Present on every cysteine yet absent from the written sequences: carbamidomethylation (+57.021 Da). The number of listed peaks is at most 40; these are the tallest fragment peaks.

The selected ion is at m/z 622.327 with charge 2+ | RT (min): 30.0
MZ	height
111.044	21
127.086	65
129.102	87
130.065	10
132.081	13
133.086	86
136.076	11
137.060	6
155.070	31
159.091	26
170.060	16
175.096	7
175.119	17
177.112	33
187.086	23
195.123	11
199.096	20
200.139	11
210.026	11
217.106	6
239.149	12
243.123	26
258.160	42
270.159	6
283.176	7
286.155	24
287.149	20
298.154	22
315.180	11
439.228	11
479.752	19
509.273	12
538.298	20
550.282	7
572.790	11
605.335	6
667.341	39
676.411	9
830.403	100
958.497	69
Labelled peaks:
- 175.119: y1 +R
- 439.228: y3 +TY
- 538.298: y4 +V
- 667.341: y5 +E
- 830.403: y6 +Y
- 958.497: y7 +K
- 479.752: y7²⁺
- 572.790: y8²⁺ +W
- 286.155: b2 +VW
- 258.160: a2
- 136.076: imm. Y
- 159.091: imm. W
Assignment: VWKYEVTYR (confident, 99%)
Mods: none; Molecular formula: C60H86N14O15; Backbone bonds with an ion: 7 of 8; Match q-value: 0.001; Precursor neutral mass: 1242.639 Da; Residues the ladder does not order: T7-Y8

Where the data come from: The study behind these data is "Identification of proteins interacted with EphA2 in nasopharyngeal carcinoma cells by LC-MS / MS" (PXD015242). Organism of origin: Homo sapiens. Conditions of this sample: strain: 5-8F nasopharyngeal carcinoma cell line; material: cell lysate; health: nasopharyngeal carcinoma; extract: anti-EphA2 co-immunoprecipitate, SDS-PAGE in-gel tryptic digest. The digesting enzyme was trypsin. These are HCD spectra acquired on Q Exactive.